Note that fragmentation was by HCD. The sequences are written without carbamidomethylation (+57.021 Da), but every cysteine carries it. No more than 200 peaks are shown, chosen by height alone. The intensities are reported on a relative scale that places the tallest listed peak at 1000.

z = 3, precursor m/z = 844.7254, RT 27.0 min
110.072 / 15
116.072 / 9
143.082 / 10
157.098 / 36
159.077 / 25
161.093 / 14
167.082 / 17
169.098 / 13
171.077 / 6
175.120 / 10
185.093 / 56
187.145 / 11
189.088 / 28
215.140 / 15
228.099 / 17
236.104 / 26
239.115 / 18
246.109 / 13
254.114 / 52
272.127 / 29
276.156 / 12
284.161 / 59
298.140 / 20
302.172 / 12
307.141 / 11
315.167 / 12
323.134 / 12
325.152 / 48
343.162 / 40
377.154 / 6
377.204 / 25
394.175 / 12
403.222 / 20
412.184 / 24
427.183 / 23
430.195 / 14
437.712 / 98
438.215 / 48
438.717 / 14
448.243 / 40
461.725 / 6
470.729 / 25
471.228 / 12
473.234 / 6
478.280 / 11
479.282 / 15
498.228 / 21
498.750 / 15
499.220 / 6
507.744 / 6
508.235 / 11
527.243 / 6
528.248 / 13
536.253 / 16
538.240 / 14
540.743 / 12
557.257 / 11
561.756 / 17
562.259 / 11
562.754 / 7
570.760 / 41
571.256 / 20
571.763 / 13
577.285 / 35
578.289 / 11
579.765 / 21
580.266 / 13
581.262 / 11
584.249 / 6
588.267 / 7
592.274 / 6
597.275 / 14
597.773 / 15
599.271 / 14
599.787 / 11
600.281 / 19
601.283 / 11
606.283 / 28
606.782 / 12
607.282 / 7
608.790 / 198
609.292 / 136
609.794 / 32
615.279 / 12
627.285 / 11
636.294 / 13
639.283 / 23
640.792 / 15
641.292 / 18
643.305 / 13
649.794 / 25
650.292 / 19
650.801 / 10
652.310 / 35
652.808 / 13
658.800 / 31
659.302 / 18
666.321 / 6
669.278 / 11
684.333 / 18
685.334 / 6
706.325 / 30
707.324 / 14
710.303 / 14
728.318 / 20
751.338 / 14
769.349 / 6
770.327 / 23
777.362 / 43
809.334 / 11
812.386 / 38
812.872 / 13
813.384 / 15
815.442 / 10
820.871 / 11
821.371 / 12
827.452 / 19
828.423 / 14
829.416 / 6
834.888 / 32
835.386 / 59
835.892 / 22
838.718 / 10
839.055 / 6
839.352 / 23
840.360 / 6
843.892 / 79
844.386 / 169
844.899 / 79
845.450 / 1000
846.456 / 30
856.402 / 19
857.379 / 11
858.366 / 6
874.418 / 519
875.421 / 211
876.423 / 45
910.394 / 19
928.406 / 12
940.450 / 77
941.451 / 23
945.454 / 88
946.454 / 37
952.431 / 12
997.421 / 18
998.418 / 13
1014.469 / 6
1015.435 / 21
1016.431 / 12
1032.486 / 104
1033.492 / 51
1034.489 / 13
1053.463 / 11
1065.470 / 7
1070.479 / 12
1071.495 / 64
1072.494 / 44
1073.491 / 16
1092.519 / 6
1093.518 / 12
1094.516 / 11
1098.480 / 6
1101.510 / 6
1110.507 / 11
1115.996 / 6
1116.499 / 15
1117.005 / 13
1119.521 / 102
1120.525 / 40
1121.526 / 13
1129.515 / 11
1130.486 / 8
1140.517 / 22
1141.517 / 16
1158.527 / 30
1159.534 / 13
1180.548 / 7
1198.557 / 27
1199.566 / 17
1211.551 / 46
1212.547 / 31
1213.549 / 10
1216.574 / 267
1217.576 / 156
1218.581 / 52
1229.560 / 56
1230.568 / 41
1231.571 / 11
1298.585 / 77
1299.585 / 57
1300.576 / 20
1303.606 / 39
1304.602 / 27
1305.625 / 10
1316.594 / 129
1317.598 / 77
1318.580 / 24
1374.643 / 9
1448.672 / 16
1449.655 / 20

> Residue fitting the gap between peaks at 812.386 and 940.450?
It works out to 128.064, which fits glutamine (Q) (residue mass 128.059).

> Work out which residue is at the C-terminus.
Lysine, symbol K.

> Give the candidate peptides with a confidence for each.
STITGSHQQMSASPSSAPAEEATEK 99%

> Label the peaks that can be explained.
874.418 y8 | 1216.574 y12 | 875.421 y8 13C | 608.790 y12++ | 1217.576 y12 13C | 609.292 y12++ 13C | 1316.594 b13 | 1032.486 y10 | 1119.521 y11 | 437.712 y8++ | 945.454 y9 | 1317.598 b13 13C | 1298.585 b13-H2O | 940.450 b9 | 1071.495 b10 | 284.161 b3-H2O | 1299.585 b13-H2O 13C | 185.093 SP internal | 1229.560 b12 | 254.114 SPS-H2O internal | 1218.581 y12 13C2 | 1033.492 y10 13C | 438.215 y8++ 13C | 1211.551 b12-H2O | 876.423 y8 13C2 | 1072.494 b10 13C | 777.362 y7 | 570.760 b11-H2O++ | 1230.568 b12 13C | 448.243 y4 | 343.162 SASP internal | 1120.525 y11 13C | 1303.606 y13 | 812.386 b8 | 946.454 y9 13C | 157.098 SP-CO internal | 577.285 y5 | 652.310 y13++ | 609.794 y12++ 13C2 | 658.800 b13++ | 1212.547 b12-H2O 13C | 1158.527 b11 | 706.325 y6 | 272.127 SPS internal | 606.283 b12-H2O++ | 189.088 b2 | 1304.602 y13 13C | 1198.557 y12-H2O | 159.077 TG internal | 470.729 b9++ | 649.794 b13-H2O++ | 377.204 y3 | 941.451 b9 13C | 427.183 PAEE internal | 1140.517 b11-H2O | 579.765 b11++ | 298.140 PAE internal | 571.256 b11-H2O++ 13C | 403.222 b4 | 856.402 y8-H2O | 600.281 y12-NH3++ | 650.292 b13-H2O++ 13C | 684.333 b7 | 659.302 b13++ 13C | 167.082 SP-H2O internal | 228.099 TGS-H2O internal | 1199.566 y12-H2O 13C | 536.253 b10++ | 1141.517 b11-H2O 13C | 1073.491 b10 13C2 | 813.384 b8 13C | 215.140 TI internal | 110.072 immonium H | 1116.499 y22++ 13C | 599.271 PAEEAT internal | 161.093 a2 | 707.324 y6 13C | 438.717 y8++ 13C2 | 1034.489 y10 13C2 | 246.109 TGS internal | 1159.534 b11 13C | 580.266 b11++ 13C | 643.305 y13-H2O++ | 1117.005 y22++ 13C2 | 1121.526 y11 13C2 | 169.098 AP internal | 571.763 b11-H2O++ 13C2 | 652.808 y13++ 13C | 471.228 b9++ 13C | 606.782 b12-H2O++ 13C | 821.371 b17-H2O++ 13C | 276.156 y2 | 615.279 b12++ | 302.172 b3 | 820.871 b17-H2O++ | 599.787 y12-H2O++ | 578.289 y5 13C | 1231.571 b12 13C2 | 187.145 TI-CO internal | 508.235 y10-NH3++ | 1213.549 b12-H2O 13C2 | 838.718 parent-H2O+++ | 1374.643 y14 | 607.282 b12-H2O++ 13C2 | 1065.470 y21++ | 666.321 b7-H2O | 461.725 b9-H2O++ | 507.744 y10-H2O++ | 473.234 y9++ | 839.055 parent-H2O+++ 13C | 1014.469 y10-H2O | 527.243 b10-H2O++ | 685.334 b7 13C | 1101.510 y11-H2O | 1115.996 y22++ | 171.077 b2-H2O

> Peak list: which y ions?
y2, y3, y4, y5, y6, y7, y8, y9, y10, y11, y12, y13, y14, y21 and y22.